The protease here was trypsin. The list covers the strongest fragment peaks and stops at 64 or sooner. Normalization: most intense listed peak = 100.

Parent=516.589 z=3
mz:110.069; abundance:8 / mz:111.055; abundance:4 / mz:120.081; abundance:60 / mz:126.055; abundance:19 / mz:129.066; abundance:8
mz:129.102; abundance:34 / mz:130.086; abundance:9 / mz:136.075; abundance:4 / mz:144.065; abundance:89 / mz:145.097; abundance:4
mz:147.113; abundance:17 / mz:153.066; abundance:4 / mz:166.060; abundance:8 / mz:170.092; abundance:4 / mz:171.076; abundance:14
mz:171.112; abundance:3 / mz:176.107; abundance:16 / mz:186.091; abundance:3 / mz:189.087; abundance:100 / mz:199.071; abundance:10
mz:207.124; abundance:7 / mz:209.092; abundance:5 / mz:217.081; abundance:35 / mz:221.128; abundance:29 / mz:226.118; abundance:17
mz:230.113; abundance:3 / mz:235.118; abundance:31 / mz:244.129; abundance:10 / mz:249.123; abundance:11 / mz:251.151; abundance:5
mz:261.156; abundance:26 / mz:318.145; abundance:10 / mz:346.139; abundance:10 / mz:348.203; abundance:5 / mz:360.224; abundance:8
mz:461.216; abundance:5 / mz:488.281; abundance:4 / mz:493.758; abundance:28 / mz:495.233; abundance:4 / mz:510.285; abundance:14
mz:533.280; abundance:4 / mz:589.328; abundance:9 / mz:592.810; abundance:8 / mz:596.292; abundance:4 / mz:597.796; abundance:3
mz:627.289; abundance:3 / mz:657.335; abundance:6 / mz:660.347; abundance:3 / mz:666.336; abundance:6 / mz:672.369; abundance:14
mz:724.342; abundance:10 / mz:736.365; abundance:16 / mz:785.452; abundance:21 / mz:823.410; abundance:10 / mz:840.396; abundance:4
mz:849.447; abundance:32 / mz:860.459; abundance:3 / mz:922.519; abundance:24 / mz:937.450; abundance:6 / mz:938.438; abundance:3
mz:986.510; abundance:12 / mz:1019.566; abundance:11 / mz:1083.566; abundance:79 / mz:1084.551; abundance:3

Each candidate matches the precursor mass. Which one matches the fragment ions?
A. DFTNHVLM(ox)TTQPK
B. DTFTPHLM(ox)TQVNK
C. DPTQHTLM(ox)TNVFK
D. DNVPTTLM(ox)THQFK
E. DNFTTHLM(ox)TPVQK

Choice B (DTFTPHLM(ox)TQVNK). In terms of matched b and y ions, the counts are 2 for A, 13 for B, 1 for C, 2 for D and 1 for E.

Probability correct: 0.99
Peaks accounted for: 110.069 [H immonium]; 120.081 [F immonium]; 129.102 [y1-H2O]; 130.086 [y1-NH3]; 147.113 [y1]; 189.087 [a2]; 199.071 [b2-H2O]; 207.124 [int(PH-CO)]; 217.081 [b2]; 221.128 [int(TF-CO)]; 230.113 [int(TQ)]; 235.118 [int(PH)]; 244.129 [y2-NH3]; 249.123 [int(TF)]; 251.151 [int(HL)]; 261.156 [y2]; 346.139 [b3-H2O]; 348.203 [int(PHL)]; 360.224 [y3]; 488.281 [y4]; 493.758 [y8^2+]; 533.280 [y9-H2O^2+]; 589.328 [y5]; 592.810 [y10^2+]; 657.335 [y11-H2O^2+]; 666.336 [y11^2+]; 672.369 [y6-CH4SO]; 724.342 [int(PHLM(ox)TQ)]; 736.365 [y6]; 785.452 [y7-CH4SO]; 849.447 [y7]; 986.510 [y8]; 1019.566 [y9-CH4SO]; 1083.566 [y9]